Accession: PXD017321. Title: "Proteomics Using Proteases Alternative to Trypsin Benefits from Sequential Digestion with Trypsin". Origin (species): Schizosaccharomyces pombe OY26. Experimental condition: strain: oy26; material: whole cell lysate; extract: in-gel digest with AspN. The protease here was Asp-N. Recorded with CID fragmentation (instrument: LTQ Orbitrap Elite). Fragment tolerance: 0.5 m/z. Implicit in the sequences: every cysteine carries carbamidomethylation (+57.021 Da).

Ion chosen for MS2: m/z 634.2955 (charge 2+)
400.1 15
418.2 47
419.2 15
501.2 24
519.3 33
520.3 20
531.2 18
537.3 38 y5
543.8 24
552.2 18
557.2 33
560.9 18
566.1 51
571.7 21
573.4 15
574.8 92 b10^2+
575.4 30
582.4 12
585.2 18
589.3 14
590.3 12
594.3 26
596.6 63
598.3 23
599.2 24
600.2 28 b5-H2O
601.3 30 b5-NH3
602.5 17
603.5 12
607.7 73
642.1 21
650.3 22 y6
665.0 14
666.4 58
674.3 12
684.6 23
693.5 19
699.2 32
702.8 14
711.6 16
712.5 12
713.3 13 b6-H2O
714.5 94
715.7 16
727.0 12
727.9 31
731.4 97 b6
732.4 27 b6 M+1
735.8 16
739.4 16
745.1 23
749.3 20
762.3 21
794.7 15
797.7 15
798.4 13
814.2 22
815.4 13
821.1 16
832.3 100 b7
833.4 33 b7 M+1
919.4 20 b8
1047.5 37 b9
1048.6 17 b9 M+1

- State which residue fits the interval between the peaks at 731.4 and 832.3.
  Peak-to-peak difference 100.9; matches threonine (T), residue mass 101.0.

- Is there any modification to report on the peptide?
  No.

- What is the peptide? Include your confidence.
  1) DKMNELTSQTT (very strong)

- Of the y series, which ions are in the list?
  y5 and y6.

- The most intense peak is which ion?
  m/z 832.3 represents b7, namely the first 7 residues (DKMNELT), charge 1+.